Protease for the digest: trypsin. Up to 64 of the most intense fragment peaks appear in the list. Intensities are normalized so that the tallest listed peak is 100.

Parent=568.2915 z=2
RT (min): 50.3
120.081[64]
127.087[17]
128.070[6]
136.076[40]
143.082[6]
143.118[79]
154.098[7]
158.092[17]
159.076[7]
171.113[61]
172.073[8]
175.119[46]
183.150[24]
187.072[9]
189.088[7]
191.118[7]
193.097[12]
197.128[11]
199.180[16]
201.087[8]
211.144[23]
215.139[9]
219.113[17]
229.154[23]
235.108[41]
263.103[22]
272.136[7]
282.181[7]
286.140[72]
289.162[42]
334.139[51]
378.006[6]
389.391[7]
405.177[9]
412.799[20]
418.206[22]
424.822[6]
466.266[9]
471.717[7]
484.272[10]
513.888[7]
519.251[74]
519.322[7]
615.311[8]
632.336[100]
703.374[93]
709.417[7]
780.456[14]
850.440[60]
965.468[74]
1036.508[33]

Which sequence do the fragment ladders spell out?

From precursor m/z 568.2915 and charge 2+, the neutral mass comes to 1134.568 Da.

y series from the C-terminal end, starting value H2O + H+ (19.018):
y1 175.119: +156.101 = R
y ion 289.162: +114.043 = a mass that would fit N, or G + G
y ion 418.206: +129.044 = E
y ion 519.251: +101.045 = T
y ion 632.336: +113.085 = L/I
y ion 703.374: +71.038 = A
y ion 850.440: +147.066 = F
y ion 965.468: +115.028 = D
y ion 1036.508: +71.040 = A
Mass difference, last y ion to MH+: 99.07 = V

b series, read from the N-terminus, beginning at a proton (1.007):
b2 171.113: +170.106 = possibly A + V, or G + L/I (order not shown)
b3 286.140: +115.027 = D

These steps get as far as VADFALTE<gap 114.043>R, leaving the gaps open. Each L may be isoleucine.

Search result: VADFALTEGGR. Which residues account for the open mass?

The gap of 114.043 is GG, calculated 114.043.
The peptide's calculated mass is 1134.567 Da.

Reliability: firm
Assigned peaks:
632.336  y6
703.374  y7
143.118  a2
519.251  y5
965.468  y9
286.140  b3
120.081  imm. F
171.113  b2
850.440  y8
334.139  int ADF
175.119  y1
289.162  y3
235.108  int DF-CO
1036.508  y10
418.206  y4
263.103  int DF
219.113  int FA
158.092  y1-NH3
197.128  int LT-H2O
405.177  int ADFA
215.139  int LT
187.072  int AD
615.311  y6-NH3
159.076  int AD-CO
272.136  y3-NH3
191.118  int FA-CO